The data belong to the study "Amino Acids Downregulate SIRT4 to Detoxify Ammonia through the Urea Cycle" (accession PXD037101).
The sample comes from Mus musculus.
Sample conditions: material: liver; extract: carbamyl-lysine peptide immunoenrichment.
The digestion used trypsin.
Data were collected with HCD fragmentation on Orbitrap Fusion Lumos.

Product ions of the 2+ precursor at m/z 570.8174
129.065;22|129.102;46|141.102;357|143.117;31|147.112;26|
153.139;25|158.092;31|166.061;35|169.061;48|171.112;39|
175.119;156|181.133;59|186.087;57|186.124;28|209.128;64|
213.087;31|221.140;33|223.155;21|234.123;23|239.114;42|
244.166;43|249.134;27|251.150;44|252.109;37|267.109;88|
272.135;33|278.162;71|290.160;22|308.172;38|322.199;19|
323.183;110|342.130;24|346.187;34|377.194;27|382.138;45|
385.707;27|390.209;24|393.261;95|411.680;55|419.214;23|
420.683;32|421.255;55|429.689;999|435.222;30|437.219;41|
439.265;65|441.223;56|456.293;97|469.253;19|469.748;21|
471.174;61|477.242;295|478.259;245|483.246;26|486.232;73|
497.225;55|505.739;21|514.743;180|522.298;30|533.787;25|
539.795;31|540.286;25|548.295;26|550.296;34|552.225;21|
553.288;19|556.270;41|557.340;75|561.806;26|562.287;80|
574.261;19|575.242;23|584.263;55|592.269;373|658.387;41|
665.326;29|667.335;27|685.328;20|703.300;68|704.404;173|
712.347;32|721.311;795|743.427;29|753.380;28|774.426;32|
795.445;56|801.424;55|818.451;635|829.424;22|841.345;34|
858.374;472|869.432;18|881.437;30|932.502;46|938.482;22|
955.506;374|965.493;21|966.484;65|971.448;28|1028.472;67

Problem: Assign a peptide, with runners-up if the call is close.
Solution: K(+57.02)HNFTPLAR
How sure: 90%

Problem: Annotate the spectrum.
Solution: 158.092 is y(1)-NH3+, 175.119 is y(1)+, 323.183 is b(2)+, 419.214 is b(3)-H2O+, 437.219 is b(3)+, 439.265 is y(4)-NH3+, 456.293 is y(4)+, 469.253 is y(8)-H2O++, 469.748 is y(8)-NH3++, 478.259 is y(8)++, 557.340 is y(5)+, 561.806 is prec-H2O++, 667.335 is b(5)-H2O+, 704.404 is y(6)+, 801.424 is y(7)-NH3+, 818.451 is y(7)+, 938.482 is y(8)-NH3+, 955.506 is y(8)+

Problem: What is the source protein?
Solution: 3-ketoacyl-CoA thiolase, mitochondrial (Acaa2, Q8BWT1), residues 270 to 278.

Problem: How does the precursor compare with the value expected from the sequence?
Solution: Calculated m/z 570.8173 implies an error of +0.2 ppm.

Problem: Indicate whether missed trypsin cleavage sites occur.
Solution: It has none.